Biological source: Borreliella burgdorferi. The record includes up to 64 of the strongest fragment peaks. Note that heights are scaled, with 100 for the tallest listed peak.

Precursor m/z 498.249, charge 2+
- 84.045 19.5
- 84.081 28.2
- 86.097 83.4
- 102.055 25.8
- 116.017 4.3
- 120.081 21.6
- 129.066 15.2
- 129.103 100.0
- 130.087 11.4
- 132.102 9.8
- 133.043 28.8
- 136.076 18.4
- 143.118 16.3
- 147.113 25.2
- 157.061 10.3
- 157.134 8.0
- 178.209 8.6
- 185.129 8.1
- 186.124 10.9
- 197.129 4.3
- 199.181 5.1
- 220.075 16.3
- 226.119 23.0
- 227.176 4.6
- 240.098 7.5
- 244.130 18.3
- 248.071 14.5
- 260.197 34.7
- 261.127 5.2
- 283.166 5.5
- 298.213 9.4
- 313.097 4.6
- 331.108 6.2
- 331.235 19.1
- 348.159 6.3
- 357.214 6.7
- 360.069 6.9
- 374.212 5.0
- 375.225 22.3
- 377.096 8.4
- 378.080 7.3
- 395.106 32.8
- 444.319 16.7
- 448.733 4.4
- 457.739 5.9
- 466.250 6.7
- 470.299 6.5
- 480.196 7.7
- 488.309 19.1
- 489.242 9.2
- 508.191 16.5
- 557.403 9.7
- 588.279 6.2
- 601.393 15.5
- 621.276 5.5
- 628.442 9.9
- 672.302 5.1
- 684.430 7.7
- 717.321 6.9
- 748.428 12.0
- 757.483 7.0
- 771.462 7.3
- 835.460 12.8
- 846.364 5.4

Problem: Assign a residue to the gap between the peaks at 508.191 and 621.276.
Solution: The residue matching the gap of 113.085 is leucine or isoleucine (L/I), residue mass 113.084.

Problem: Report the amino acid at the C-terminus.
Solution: Leucine or isoleucine, i.e. L/I.

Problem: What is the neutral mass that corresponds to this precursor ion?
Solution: 994.483 Da, the result of (m/z minus 1.00728) times 2.

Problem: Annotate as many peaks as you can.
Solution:
y_1 +L: 132.10
y_2 +K: 260.20
y_3 +D: 375.23
y_4 +L: 488.31
y_5 +L: 601.39
y_6 +M[+15.9949]: 748.43
y_7 +S: 835.46
b_2 +C[+57.0215]S: 248.07
b_3 +M[+15.9949]: 395.11
b_4 +L: 508.19
b_5 +L: 621.28
y_3-H2O: 357.21
y_4-H2O: 470.30
y_6-CH4SO: 684.43
y_7-CH4SO: 771.46
b_3-CH4SO: 331.11
b_3-H2O: 377.10
b_6-CH4SO: 672.30
a_1: 133.04
a_2: 220.08
a_4: 480.20
precursor-CH4SO^2: 466.25
precursor-H2O^2: 489.24
int SM[+15.9949]L: 348.16
int M[+15.9949]LL: 374.21
immonium K-NH3: 84.08
immonium L/I: 86.10

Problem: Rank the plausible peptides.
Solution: C[+57.0215]SM[+15.9949]LLDKL
Assignment confidence: 99%

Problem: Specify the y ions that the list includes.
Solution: y1, y2, y3, y4, y5, y6 and y7.